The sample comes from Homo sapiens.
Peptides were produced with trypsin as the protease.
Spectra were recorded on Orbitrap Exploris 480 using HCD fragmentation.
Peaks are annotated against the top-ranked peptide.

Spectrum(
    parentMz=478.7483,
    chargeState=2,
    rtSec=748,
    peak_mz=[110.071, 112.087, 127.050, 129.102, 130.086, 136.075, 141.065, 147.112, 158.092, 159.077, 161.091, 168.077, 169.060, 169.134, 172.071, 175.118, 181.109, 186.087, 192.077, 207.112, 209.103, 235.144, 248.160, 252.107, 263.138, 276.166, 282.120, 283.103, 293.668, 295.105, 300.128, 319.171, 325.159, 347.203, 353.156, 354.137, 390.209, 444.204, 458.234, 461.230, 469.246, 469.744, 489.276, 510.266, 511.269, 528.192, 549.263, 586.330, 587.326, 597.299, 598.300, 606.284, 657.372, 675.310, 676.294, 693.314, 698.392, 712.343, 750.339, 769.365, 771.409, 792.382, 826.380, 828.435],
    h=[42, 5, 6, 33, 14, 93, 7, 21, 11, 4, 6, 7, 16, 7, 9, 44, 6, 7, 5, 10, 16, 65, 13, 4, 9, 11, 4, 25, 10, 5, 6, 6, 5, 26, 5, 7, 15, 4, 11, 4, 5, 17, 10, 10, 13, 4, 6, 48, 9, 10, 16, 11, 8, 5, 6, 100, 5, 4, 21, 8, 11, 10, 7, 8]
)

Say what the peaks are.
175.118: y1 +R; 319.171: y3 +SG; 390.209: y4 +A; 489.276: y5 +V; 586.330: y6 +P; 293.668: y6^2; 657.372: y7 +A; 771.409: y8 +N; 828.435: y9 +G; 186.087: b2 +QG; 300.128: b3 +N; 168.077: b2-H2O; 169.060: b2-NH3; 282.120: b3-H2O; 283.103: b3-NH3; 353.156: b4-H2O; 354.137: b4-NH3; 158.092: a2; 469.744: precursor-H2O^2; 112.087: Imm-R-NH3

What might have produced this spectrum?
QGNAPVASGR
Match probability: 99%